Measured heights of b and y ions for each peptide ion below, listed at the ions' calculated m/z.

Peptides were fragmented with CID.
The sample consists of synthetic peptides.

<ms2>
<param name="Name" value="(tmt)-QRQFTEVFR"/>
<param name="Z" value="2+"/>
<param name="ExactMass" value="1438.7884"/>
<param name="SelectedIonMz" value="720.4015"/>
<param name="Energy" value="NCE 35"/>
<peak_mz>322.187 358.229 421.256 510.277 514.330 541.791 550.298 559.811 633.346 642.388 651.346 789.457 798.414 890.505 926.473 1019.547 1082.574 1118.616 1265.684</peak_mz>
<i>5 6 63 25 18 3 5 28 34 100 5 3 6 3 22 54 3 14 51</i>
<ion>"y2" "b1" "y3" "b6^2+" "b2" "y8^2+" "y4" "b7^2+" "b8^2+" "b3" "y5" "b4" "y6" "b5" "y7" "b6" "y8" "b7" "b8"</ion>
</ms2>

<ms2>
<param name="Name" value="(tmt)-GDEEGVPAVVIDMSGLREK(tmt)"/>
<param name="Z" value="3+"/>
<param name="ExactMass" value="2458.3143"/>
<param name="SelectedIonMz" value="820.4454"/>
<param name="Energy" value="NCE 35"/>
<peak_mz>331.213 376.276 402.219 416.266 459.782 505.318 525.302 531.261 582.816 639.358 660.304 661.419 688.892 717.325 738.426 773.945 774.503 831.525 872.005 900.516 913.446 918.557 965.037 978.009 984.484 1029.559 1042.530 1049.598 1083.552 1087.072 1164.624 1182.620 1277.708 1295.704 1376.777 1410.731 1643.935</peak_mz>
<i>3 21 25 3 3 15 100 13 5 8 18 11 10 51 8 5 5 11 5 30 3 10 18 13 13 34 20 13 13 7 15 8 10 2 7 23 8</i>
<ion>"y3^2+" "y1" "b2" "y5^2+" "y6^2+" "y2" "y7^2+" "b3" "y8^2+" "y9^2+" "b4" "y3" "y10^2+" "b5" "y11^2+" "y12^2+" "y4" "y5" "y14^2+" "y15^2+" "b7" "y6" "y16^2+" "b17^2+" "b8" "y17^2+" "b18^2+" "y7" "b9" "y18^2+" "y8" "b10" "y9" "b11" "y10" "b12" "y13"</ion>
</ms2>

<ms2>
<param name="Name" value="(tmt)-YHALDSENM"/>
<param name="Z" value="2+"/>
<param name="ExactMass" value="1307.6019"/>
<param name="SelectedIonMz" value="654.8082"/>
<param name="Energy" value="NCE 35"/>
<peak_mz>264.101 393.144 415.224 458.695 480.176 523.261 530.292 580.283 595.203 601.330 714.414 829.441 916.383 1045.515</peak_mz>
<i>13 7 13 13 7 40 20 100 13 27 27 27 13 27</i>
<ion>"y2" "y3" "b5^2+" "y8^2+" "y4" "b7^2+" "b2" "b8^2+" "y5" "b3" "b4" "b5" "y8" "b7"</ion>
</ms2>